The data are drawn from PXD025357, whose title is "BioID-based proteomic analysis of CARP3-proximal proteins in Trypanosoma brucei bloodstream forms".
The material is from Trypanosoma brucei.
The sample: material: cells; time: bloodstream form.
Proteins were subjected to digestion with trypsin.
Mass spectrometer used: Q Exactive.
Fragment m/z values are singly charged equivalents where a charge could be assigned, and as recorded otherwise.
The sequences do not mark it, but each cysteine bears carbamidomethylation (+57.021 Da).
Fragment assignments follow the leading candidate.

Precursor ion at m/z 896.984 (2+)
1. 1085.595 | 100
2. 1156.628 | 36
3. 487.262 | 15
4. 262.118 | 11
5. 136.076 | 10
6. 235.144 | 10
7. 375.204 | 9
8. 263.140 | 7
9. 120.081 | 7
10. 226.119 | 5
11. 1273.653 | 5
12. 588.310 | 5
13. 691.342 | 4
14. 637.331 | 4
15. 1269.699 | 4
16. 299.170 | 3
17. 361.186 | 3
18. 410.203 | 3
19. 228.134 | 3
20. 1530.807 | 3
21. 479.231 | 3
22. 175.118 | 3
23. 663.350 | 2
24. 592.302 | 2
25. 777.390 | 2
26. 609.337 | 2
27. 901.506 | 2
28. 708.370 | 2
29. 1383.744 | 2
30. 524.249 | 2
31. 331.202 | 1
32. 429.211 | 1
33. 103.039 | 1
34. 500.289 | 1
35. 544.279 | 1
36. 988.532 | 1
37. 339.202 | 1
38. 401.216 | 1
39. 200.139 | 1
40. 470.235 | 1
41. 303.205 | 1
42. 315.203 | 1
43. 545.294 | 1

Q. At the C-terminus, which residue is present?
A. Arginine, written R.

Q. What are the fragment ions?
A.
* 120.081 = imm(F)
* 136.076 = imm(Y)
* 175.118 = y1
* 200.139 = int NL-CO
* 228.134 = int NL
* 235.144 = a2
* 262.118 = int FN
* 263.140 = b2
* 299.170 = int NLA
* 361.186 = int VFN
* 375.204 = int FNL
* 410.203 = b3
* 470.235 = y4-NH3
* 487.262 = y4
* 524.249 = b4
* 588.310 = y5
* 609.337 = a5
* 637.331 = b5
* 691.342 = b6-NH3
* 708.370 = b6
* 901.506 = y8
* 988.532 = y9
* 1085.595 = y10
* 1156.628 = y11
* 1269.699 = y12
* 1383.744 = y13
* 1530.807 = y14

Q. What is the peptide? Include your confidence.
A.
1. YVFNLAPSSLLTPNTR - very strong, 99%

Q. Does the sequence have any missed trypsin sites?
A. It has none.

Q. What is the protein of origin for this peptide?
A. Adenylosuccinate synthetase (Tb11.02.1120, Q386E7), residues 115 to 130.

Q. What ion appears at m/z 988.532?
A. At m/z 988.532: y9, corresponding to the last 9 residues (SSLLTPNTR), charge 1+.